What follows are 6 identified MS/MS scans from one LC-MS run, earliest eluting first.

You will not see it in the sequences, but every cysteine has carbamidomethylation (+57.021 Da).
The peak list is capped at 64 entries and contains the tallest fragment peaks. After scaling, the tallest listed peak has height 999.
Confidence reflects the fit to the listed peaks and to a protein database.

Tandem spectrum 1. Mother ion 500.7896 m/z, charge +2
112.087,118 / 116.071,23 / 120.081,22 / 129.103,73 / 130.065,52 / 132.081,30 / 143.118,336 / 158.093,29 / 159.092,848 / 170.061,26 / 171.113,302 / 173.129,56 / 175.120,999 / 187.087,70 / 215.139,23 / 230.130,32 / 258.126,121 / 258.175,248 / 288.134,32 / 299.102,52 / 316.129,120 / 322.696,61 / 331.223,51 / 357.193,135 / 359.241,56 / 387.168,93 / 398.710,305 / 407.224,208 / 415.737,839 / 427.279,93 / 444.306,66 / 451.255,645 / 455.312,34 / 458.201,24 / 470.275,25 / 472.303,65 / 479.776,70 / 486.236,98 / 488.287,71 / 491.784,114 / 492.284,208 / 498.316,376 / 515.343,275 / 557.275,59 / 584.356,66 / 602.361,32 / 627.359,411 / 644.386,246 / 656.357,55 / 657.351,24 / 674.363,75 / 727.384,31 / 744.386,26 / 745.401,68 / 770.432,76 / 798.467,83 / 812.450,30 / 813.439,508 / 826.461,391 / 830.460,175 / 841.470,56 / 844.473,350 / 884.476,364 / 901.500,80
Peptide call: VAWEALRR
ID confidence: very strong, 99%
Precursor error: +3.2 ppm | Cleavages seen: 7 of 7 | Residues whose order the peaks leave open: none
What each peak is: 112.09 = Imm-R-NH3; 143.12 = a2; 158.09 = y1-NH3; 159.09 = Imm-W; 171.11 = b2; 175.12 = y1; 230.13 = internal AW-CO; 258.13 = internal AW; 258.18 = y4++; 288.13 = internal WE-CO; 316.13 = internal WE; 322.70 = y5++; 331.22 = y2; 357.19 = b3; 387.17 = internal AWE; 407.22 = y6-NH3++; 415.74 = y6++; 427.28 = y3-NH3; 444.31 = y3; 451.26 = y7++; 458.20 = internal AWEA; 470.28 = internal EALR; 486.24 = b4; 491.78 = precursor-H2O++; 498.32 = y4-NH3; 515.34 = y4; 557.28 = b5; 627.36 = y5-NH3; 644.39 = y5; 798.47 = a7; 812.45 = y6-H2O; 813.44 = y6-NH3; 826.46 = b7; 830.46 = y6; 884.48 = y7-NH3; 901.50 = y7

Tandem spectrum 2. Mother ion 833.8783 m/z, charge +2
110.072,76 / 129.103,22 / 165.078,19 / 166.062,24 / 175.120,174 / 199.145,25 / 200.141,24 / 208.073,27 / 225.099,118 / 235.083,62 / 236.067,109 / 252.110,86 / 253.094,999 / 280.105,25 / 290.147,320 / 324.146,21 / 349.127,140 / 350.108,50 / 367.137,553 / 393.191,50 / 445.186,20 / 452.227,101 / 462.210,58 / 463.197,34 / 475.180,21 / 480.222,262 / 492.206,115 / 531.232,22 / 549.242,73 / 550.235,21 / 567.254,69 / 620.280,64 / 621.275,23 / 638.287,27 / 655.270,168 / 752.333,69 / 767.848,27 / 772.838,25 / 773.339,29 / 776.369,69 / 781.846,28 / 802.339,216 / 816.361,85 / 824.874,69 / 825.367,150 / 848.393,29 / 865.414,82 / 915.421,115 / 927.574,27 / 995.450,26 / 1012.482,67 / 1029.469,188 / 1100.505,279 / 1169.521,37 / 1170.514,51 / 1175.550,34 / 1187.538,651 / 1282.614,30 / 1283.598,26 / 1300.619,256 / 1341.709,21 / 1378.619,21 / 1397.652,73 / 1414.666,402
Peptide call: DHNLSANLFYSDDR
ID confidence: very strong, 99%
Precursor error: +2.2 ppm | Cleavages seen: 12 of 13 | Residues whose order the peaks leave open: S11-D12
What each peak is: 110.07 = Imm-H; 175.12 = y1; 225.10 = a2; 235.08 = b2-H2O; 252.11 = internal HN; 253.09 = b2; 290.15 = y2; 349.13 = b3-H2O; 350.11 = b3-NH3; 367.14 = b3; 452.23 = a4; 462.21 = b4-H2O; 463.20 = b4-NH3; 475.18 = y4-NH3; 480.22 = b4; 492.21 = y4; 549.24 = b5-H2O; 567.25 = b5; 620.28 = b6-H2O; 638.29 = b6; 655.27 = y5; 752.33 = b7; 767.85 = y13-NH3++; 776.37 = y13++; 802.34 = y6; 824.87 = precursor-H2O++; 825.37 = precursor-NH3++; 848.39 = b8-NH3; 865.41 = b8; 915.42 = y7; 1012.48 = b9; 1029.47 = y8; 1100.51 = y9; 1169.52 = y10-H2O; 1170.51 = y10-NH3; 1175.55 = b10; 1187.54 = y10; 1282.61 = y11-H2O; 1283.60 = y11-NH3; 1300.62 = y11; 1414.67 = y12

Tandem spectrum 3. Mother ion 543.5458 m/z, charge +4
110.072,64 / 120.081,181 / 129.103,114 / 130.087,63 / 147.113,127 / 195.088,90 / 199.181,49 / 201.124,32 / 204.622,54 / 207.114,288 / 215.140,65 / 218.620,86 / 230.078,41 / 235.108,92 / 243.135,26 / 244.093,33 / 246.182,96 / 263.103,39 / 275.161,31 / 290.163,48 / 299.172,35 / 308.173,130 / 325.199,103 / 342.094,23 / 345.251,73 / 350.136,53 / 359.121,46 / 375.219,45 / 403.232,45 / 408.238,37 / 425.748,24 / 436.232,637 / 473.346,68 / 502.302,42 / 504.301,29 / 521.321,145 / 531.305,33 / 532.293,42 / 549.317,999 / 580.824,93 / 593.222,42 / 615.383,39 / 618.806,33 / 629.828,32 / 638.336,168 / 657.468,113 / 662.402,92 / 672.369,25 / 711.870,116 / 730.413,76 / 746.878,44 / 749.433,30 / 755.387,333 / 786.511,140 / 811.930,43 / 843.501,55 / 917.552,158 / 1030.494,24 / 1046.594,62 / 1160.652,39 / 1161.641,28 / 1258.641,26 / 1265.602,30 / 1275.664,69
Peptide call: HGIQLLSFDNEMELAKVVK
ID confidence: very strong, 99%
Precursor error: +3.9 ppm | Cleavages seen: 16 of 18 | Residues whose order the peaks leave open: H1-G2, L14-A15
What each peak is: 110.07 = Imm-H; 120.08 = Imm-F; 129.10 = y1-H2O; 130.09 = y1-NH3; 147.11 = y1; 195.09 = b2; 201.12 = internal LS; 207.11 = internal SF-CO; 215.14 = internal EL-CO; 218.62 = b4++; 230.08 = internal DN; 235.11 = internal SF; 243.14 = internal EL; 244.09 = internal NE; 246.18 = y2; 263.10 = internal FD; 275.16 = b5++; 290.16 = b3-H2O; 299.17 = internal GIQ; 308.17 = b3; 345.25 = y3; 350.14 = internal SFD; 359.12 = internal DNE; 375.22 = b7++; 408.24 = a4; 436.23 = b4; 473.35 = y4; 521.32 = a5; 531.31 = b5-H2O; 532.29 = b5-NH3; 549.32 = b5; 580.82 = y10++; 618.81 = b11-H2O++; 629.83 = y11-NH3++; 638.34 = y11++; 657.47 = y6; 662.40 = b6; 711.87 = y12++; 746.88 = y13-NH3++; 749.43 = b7; 755.39 = y13++; 786.51 = y7; 811.93 = y14++; 917.55 = y8; 1046.59 = y9; 1258.64 = y11-NH3; 1275.66 = y11

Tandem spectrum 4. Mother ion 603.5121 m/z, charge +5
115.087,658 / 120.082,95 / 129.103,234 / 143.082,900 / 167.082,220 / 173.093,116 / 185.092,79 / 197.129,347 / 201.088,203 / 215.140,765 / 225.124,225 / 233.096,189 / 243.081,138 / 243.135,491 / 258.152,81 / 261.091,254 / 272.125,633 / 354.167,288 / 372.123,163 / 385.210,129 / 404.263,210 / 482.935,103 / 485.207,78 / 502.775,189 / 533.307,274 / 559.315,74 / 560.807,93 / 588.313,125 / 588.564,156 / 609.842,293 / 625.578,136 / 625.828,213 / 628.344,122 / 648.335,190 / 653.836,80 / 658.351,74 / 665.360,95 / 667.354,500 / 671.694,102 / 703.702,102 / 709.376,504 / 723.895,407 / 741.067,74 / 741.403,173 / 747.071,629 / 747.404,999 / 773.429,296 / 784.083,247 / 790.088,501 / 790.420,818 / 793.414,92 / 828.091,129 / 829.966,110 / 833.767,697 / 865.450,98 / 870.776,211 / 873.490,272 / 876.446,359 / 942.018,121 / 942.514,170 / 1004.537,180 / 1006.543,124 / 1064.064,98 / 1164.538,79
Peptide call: AAELEMELNEHSLVIDTLKEVDETRK picked at isotope +1
ID confidence: strong, 85%
Other possibilities: anything else - very weak, 15%
Cleavages seen: 22 of 25 | Residues whose order the peaks leave open: T24-K26
What each peak is: 115.09 = a2; 129.10 = y1-H2O; 143.08 = b2; 173.09 = internal AE-CO; 197.13 = internal TL-H2O; 201.09 = internal AE; 215.14 = internal TL; 225.12 = internal EL-H2O; 233.10 = internal EM-CO; 243.08 = internal EM-H2O; 243.14 = internal EL; 258.15 = y4-H2O++; 261.09 = internal EM; 272.13 = b3; 385.21 = b4; 404.26 = y3; 482.94 = y12+++; 502.78 = y8++; 533.31 = y4; 559.32 = y9++; 609.84 = y10++; 628.34 = y16+++; 648.34 = y5; 658.35 = y11-H2O++; 667.35 = y11++; 709.38 = y18+++; 723.90 = y12++; 747.07 = y19+++; 747.40 = y6; 773.43 = y13++; 790.09 = y20+++; 790.42 = y20+++ isotope; 829.97 = y14++; 833.77 = y21+++; 873.49 = y15++; 876.45 = y7; 942.02 = y16++; 942.51 = y16++ isotope; 1004.54 = y8; 1006.54 = y17++

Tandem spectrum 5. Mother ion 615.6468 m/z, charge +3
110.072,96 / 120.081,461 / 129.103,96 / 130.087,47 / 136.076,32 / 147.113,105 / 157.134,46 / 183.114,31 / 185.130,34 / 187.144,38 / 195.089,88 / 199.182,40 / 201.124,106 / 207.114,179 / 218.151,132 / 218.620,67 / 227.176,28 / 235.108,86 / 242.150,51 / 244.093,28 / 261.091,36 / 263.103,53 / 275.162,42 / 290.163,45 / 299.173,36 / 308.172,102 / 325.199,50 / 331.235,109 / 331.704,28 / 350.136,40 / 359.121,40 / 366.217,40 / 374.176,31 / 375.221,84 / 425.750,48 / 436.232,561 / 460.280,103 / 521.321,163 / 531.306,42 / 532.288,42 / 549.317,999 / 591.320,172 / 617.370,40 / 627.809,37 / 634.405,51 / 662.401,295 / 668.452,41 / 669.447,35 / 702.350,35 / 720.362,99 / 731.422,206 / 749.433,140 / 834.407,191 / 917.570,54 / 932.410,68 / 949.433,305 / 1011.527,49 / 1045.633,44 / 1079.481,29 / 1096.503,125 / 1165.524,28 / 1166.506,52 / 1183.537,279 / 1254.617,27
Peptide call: HGIQLLSFDNEMELAK
ID confidence: very strong, 99%
Precursor error: +2.6 ppm | Cleavages seen: 14 of 15 | Residues whose order the peaks leave open: H1-G2
What each peak is: 110.07 = Imm-H; 120.08 = Imm-F; 129.10 = y1-H2O; 130.09 = y1-NH3; 147.11 = y1; 157.13 = internal LA-CO; 185.13 = internal LA; 195.09 = b2; 199.18 = internal LL-CO; 201.12 = y2-NH3; 207.11 = internal SF-CO; 218.15 = y2; 218.62 = b4++; 227.18 = internal LL; 235.11 = internal SF; 242.15 = internal IQ; 244.09 = internal NE; 261.09 = internal EM; 263.10 = internal FD; 275.16 = b5++; 290.16 = b3-H2O; 299.17 = internal GIQ; 308.17 = b3; 331.24 = y3; 331.70 = b6++; 350.14 = internal SFD; 359.12 = internal DNE; 366.22 = b7-H2O++; 374.18 = internal MEL; 375.22 = b7++; 436.23 = b4; 460.28 = y4; 521.32 = a5; 531.31 = b5-H2O; 532.29 = b5-NH3; 549.32 = b5; 591.32 = y5; 627.81 = b11++; 634.41 = a6; 662.40 = b6; 702.35 = y6-H2O; 720.36 = y6; 731.42 = b7-H2O; 749.43 = b7; 834.41 = y7; 932.41 = y8-NH3; 949.43 = y8; 1011.53 = b9; 1079.48 = y9-NH3; 1096.50 = y9; 1165.52 = y10-H2O; 1166.51 = y10-NH3; 1183.54 = y10; 1254.62 = b11

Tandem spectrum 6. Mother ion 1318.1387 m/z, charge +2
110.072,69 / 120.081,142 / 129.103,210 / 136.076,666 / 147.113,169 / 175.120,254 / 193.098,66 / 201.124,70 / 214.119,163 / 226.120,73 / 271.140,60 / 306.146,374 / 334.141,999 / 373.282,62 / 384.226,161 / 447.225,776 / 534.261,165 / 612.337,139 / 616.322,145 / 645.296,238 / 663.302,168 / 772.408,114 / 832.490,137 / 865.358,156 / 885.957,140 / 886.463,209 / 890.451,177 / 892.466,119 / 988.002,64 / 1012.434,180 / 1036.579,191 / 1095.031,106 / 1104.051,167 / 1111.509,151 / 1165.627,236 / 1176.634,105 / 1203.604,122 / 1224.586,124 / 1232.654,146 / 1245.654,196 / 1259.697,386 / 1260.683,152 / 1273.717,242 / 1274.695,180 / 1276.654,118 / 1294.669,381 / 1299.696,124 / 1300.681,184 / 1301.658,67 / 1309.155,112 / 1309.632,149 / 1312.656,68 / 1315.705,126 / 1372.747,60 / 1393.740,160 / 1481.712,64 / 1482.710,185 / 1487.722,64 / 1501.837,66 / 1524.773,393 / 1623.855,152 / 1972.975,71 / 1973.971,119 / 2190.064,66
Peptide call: [Acetyl]-AGYLSESDFVMVEEGFSTRDLLK
ID confidence: very strong, 99%
Precursor error: +4.0 ppm | Cleavages seen: 14 of 22 | Residues whose order the peaks leave open: A1-Y3, S7-D8, G15-F16, S17-D20
What each peak is: 120.08 = Imm-F; 129.10 = y1-H2O; 136.08 = Imm-Y; 147.11 = y1; 201.12 = internal LS; 306.15 = a3; 334.14 = b3; 373.28 = y3; 447.23 = b4; 534.26 = b5; 645.30 = b6-H2O; 663.30 = b6; 832.49 = y7; 865.36 = b8; 885.96 = y15++; 886.46 = y15++ isotope; 1012.43 = b9; 1036.58 = y9; 1095.03 = y19++; 1111.51 = b10; 1165.63 = y10; 1224.59 = y21-NH3++; 1276.65 = y11-H2O; 1294.67 = y11; 1309.63 = precursor-NH3++; 1393.74 = y12; 1524.77 = y13; 1623.86 = y14; 1972.98 = y17; 1973.97 = y17 isotope

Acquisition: Organism(s): Homo sapiens. Digest: trypsin. For these spectra the fragmentation method was HCD.